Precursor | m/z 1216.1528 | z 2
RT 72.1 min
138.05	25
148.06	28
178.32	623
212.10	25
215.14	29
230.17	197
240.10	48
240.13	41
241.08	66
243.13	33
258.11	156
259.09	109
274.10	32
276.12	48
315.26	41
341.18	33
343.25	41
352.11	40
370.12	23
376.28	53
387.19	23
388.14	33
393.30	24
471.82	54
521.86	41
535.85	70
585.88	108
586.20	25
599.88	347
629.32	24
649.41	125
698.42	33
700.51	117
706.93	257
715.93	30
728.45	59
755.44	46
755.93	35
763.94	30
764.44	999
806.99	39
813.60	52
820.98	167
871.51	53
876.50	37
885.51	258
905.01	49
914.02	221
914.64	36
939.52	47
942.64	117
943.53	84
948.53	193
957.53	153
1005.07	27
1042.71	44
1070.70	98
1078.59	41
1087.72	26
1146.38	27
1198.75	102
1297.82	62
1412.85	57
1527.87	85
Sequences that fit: {"(tmt)-IK(tmt)LEQQVDDLEGSLEQE": "secure, 99%"}
Modifications: a TMT 6/10/11-plex tag on the N-terminus and a TMT 6/10/11-plex tag on K2; Monoisotopic mass: 2430.2895 Da; Error: +0.6 ppm; Explained intensity: 66%; Backbone bonds with an ion: 15 of 16; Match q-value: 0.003; Observed mass: 2430.291 Da; Specificity: one end was not made by the enzyme
Peak labels: y1 at 148.06, int. LE-CO at 215.14, intact tag at 230.17, int. LE at 243.13, y2-H2O at 258.11, y2-NH3 at 259.09, int. EGS at 274.10, y2 at 276.12, a1 at 315.26, b1 at 343.25, int. LEGS at 387.19, y3-NH3 at 388.14, b8-NH3^2+ at 698.42, b2 at 700.51, b8^2+ at 706.93, int. K(tmt)LEQ at 728.45, b9-H2O^2+ at 755.44, b9-NH3^2+ at 755.93, b9^2+ at 764.44, b3 at 813.60, b10^2+ at 820.98, b11-H2O^2+ at 876.50, b11^2+ at 885.51, b12-H2O^2+ at 905.01, b12^2+ at 914.02, a4 at 914.64, b4 at 942.64, b13-H2O^2+ at 948.53, b13^2+ at 957.53, b14-H2O^2+ at 1005.07, a5 at 1042.71, b5 at 1070.70, b15^2+ at 1078.59, b6 at 1198.75, b7 at 1297.82, b8 at 1412.85, b9 at 1527.87

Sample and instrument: Material from Mus musculus was analysed. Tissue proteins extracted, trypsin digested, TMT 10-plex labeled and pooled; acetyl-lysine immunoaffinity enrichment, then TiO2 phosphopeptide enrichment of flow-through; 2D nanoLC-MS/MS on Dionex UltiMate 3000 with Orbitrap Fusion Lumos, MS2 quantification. The sample: strain: C57BL/6J; material: quadriceps muscle; extract: TiO2 phosphopeptide enrichment (acetyl-lysine flow-through); sex: male; mixed groups: young, aged, aged + Corylin, pooled reference. The protease here was trypsin. Data acquired on Orbitrap Fusion Lumos.